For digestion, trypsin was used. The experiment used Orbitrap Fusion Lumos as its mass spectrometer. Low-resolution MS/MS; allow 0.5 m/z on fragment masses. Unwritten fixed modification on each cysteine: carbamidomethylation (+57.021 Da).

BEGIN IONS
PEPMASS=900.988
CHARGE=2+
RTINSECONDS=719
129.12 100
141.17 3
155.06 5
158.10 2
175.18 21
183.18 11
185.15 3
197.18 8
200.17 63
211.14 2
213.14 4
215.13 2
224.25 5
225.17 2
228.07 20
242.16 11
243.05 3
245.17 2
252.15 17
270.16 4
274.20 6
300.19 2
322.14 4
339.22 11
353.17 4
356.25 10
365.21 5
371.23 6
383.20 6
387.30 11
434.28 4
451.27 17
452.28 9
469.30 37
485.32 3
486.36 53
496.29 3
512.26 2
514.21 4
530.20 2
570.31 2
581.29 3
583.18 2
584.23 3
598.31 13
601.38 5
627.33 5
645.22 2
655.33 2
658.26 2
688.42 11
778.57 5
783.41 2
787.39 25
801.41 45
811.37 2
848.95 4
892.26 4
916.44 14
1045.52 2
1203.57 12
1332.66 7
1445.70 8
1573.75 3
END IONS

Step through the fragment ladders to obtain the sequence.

Precursor: m/z 900.988; charge: 2+; neutral mass: 1799.961 Da.

y series | from C-terminus | start H2O + H+ (19.018):
y1 175.18: +156.16 = R
y2 274.20: +99.02 = V
y3 387.30: +113.10 = L/I
y4 486.36: +99.06 = V
y5 601.38: +115.02 = D
y6 688.42: +87.04 = S
y7 801.41: +112.99 = L/I
y8 916.44: +115.03 = D
y9 1045.52: +129.08 = E
y11 1203.57: +158.05 = perhaps A + S, or G + T (order unknown)
y12 1332.66: +129.09 = E
y13 1445.70: +113.04 = L/I
y14 1573.75: +128.05 = K/Q
Subtract the last y ion from the whole peptide (MH+): 227.22 = perhaps A + R, or K/Q + V, or L/I + N (order unknown)

b-ion ladder, read starting at the N-terminus, from a single proton (1.007):
b2 228.07: +227.06 = perhaps A + R, or K/Q + V, or L/I + N (order unknown)
b3 356.25: +128.18 = K/Q
b4 469.30: +113.05 = L/I
b5 598.31: +129.01 = E
b6 655.33: +57.02 = G

Given the precursor mass, the b ion at 655.33 and the y ion at 1045.52 break bonds that are 101.13 apart: T

These steps get as far as <227.06>(K/Q)LEGTEDLSDVLVR, leaving the gaps open. Mass does not tell L from I, so L stands for either.

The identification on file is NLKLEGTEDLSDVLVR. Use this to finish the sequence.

NL weighs 227.127, for the gap of 227.06.
Its calculated mass is 1799.963 Da, and the precursor gives 1799.961.

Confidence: 99%
Ion assignments: y1-NH3+ 158.10 | y1+ 175.18 | a2+ 200.17 | b2-NH3+ 211.14 | b2+ 228.07 | y2+ 274.20 | b3-NH3+ 339.22 | b3+ 356.25 | y3+ 387.30 | b4-H2O+ 451.27 | b4+ 469.30 | y4+ 486.36 | a5+ 570.31 | b5-NH3+ 581.29 | y5-NH3+ 584.23 | b5+ 598.31 | y5+ 601.38 | a6+ 627.33 | b6+ 655.33 | y6+ 688.42 | y7-H2O+ 783.41 | y14++ 787.39 | y7+ 801.41 | y8+ 916.44 | y9+ 1045.52 | y11+ 1203.57 | y12+ 1332.66 | y13+ 1445.70 | y14+ 1573.75